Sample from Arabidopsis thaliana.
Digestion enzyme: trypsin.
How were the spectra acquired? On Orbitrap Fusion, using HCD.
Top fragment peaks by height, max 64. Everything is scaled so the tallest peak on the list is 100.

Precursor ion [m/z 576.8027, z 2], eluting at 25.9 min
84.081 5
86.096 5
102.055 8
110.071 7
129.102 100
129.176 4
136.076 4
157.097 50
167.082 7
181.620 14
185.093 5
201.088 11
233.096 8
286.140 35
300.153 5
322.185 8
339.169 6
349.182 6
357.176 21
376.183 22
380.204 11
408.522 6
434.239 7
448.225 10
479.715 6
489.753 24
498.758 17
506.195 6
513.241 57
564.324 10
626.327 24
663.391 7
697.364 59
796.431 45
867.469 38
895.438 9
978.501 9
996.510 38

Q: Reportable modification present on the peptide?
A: No, none to report.

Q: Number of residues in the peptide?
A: It has 12 residues.

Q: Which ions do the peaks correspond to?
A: 376.183 (y4); 513.241 (y5 +H); 626.327 (y6 +I); 697.364 (y7 +A); 349.182 (y7++); 796.431 (y8 +V); 867.469 (y9 +A); 434.239 (y9++); 996.510 (y10 +E); 498.758 (y10++); 157.097 (b2 +GV); 286.140 (b3 +E); 357.176 (b4 +A); 978.501 (y10-H2O); 489.753 (y10-H2O++); 339.169 (b4-H2O); 129.102 (a2); 201.088 (internal EA); 300.153 (internal VEA); 322.185 (internal AIH); 380.204 (internal HGGK); 84.081 (imm K-NH3); 86.096 (imm L/I); 102.055 (imm E); 110.071 (imm H)

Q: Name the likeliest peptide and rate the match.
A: GVEAVAIHGGKD [almost certain, 99%]

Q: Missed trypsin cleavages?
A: 1 altogether: after K11.